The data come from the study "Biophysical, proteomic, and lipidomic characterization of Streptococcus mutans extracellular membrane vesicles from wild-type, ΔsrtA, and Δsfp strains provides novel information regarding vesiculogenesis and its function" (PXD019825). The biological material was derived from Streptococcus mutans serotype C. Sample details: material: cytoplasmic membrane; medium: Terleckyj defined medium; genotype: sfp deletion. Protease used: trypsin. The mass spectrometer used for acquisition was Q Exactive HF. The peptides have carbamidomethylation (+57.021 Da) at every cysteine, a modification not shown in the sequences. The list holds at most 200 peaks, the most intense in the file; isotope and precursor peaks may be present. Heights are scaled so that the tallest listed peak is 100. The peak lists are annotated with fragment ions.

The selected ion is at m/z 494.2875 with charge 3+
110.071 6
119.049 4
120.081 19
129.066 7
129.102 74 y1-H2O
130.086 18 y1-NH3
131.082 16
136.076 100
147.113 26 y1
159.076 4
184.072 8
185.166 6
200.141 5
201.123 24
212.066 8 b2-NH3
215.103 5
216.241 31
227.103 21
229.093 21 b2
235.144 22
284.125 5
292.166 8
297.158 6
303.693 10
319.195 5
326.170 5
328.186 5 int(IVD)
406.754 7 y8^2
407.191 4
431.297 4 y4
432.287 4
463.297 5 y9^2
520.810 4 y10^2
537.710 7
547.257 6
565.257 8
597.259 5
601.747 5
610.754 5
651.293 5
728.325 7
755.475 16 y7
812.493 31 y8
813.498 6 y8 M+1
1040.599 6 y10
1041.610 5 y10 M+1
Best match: NNIVDLGPNLKGVK (99%)
Modified residues: none
Formula: C65H113N19O20
Monoisotopic mass: 1479.8409 Da
Mass error: -0.2 ppm
Protein match: ABC transporter permease/substrate binding protein (IGS65_002940, A0AAX1K4T5)
Location: 391-404